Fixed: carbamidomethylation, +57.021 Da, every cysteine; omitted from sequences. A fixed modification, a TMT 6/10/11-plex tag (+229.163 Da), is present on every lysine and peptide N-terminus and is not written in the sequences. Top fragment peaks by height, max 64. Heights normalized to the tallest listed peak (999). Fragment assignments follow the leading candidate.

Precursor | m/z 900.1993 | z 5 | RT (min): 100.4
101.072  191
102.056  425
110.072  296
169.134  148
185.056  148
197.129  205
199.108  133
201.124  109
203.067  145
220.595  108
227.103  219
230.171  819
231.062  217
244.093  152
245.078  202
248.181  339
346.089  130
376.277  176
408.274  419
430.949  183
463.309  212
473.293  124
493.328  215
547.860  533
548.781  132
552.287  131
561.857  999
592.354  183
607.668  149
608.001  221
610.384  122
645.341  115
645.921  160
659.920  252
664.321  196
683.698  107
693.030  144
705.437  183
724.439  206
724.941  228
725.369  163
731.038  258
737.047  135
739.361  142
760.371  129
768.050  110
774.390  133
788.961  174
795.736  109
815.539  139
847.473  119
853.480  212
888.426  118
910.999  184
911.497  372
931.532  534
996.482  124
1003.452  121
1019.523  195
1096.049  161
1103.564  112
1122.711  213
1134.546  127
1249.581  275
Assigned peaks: 847.473 is y5, 1019.523 is y7, 1134.546 is y8, 1249.581 is y9, 815.539 is b3, 408.274 is b3^2+, 493.328 is b5^2+, 1122.711 is b6, 561.857 is b6^2+, 610.384 is b7^2+, 659.920 is b8^2+, 724.439 is b9^2+, 788.961 is b10^2+, 853.480 is b11^2+, 910.999 is b12^2+, 607.668 is b12^3+, 1096.049 is b16-H3PO4^2+, 346.089 is internal-DDD, 645.341 is internal-DGDK, 101.072 is Imm-Q, 102.056 is Imm-E, 110.072 is Imm-H, 230.171 is intact tag, 608.001 is b12^3+ isotope, 724.941 is b9^2+ isotope, 911.497 is b12^2+ isotope
Sequences that fit:
1) LKDLGHPVEEEDES[Phospho]GDQEDDDDEIDDGDKDQDI [90%]
Modified residues: phosphorylation on S14
Chemical formula: C173[13C]12H286N42[15N]3O82P
Monoisotopic mass: 4495.9644 Da
Error: -1.0 ppm
Intensity explained: 51%
Bonds covered: 13 of 32
Species: Mus musculus
Residues the ladder does not order: L1-D3, L4-G5, E13-I24, G27-D28, K29-I33

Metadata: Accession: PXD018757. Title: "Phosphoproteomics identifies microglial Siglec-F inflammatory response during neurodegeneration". The sample comes from Mus musculus. The peptides come from proteins digested with trypsin. Peptides were fragmented with HCD.